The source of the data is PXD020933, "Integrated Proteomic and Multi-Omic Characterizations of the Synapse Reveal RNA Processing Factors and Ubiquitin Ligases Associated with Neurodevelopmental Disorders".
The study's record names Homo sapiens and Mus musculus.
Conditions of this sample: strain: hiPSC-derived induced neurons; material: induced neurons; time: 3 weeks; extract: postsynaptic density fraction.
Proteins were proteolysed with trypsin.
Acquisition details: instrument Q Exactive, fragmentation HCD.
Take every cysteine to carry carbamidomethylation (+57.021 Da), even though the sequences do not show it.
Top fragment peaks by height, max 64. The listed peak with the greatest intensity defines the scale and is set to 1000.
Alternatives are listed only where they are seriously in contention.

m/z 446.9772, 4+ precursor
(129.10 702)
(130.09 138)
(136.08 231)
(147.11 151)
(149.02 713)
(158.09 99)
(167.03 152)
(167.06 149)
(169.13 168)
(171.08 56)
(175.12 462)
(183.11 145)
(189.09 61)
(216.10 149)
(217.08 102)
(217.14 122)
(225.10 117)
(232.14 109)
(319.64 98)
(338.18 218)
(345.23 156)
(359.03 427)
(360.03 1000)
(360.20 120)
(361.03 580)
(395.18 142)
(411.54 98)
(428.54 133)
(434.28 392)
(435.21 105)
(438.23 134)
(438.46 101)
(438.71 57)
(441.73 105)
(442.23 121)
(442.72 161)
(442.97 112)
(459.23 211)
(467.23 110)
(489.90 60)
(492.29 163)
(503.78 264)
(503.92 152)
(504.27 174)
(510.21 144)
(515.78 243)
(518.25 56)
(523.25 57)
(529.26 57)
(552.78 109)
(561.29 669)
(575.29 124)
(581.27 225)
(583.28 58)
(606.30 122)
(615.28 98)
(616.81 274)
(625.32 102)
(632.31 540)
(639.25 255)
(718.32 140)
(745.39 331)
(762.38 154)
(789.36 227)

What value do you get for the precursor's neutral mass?
1783.880 Da, the result of (m/z minus 1.00728) times 4.

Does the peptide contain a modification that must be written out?
No, none to report.

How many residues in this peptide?
The peptide is 14 residues long.

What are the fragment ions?
136.08 immonium Y; 158.09 y1-NH3; 175.12 y1; 319.64 b5-H2O++; 338.18 y2; 395.18 y6++; 442.72 parent-NH3++++; 442.97 parent-NH3++++ M+1; 459.23 y7++; 467.23 y3; 503.92 y12+++; 510.21 b4-NH3; 515.78 y8++; 581.27 y4; 639.25 b5-NH3; 718.32 y5; 789.36 y6

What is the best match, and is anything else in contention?
QFHNEVLKAHNEYR
Match confidence: 0.99

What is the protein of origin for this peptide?
Golgi-associated plant pathogenesis-related protein 1 (GLIPR2, Q9H4G4, Homo sapiens), residues 8 to 21.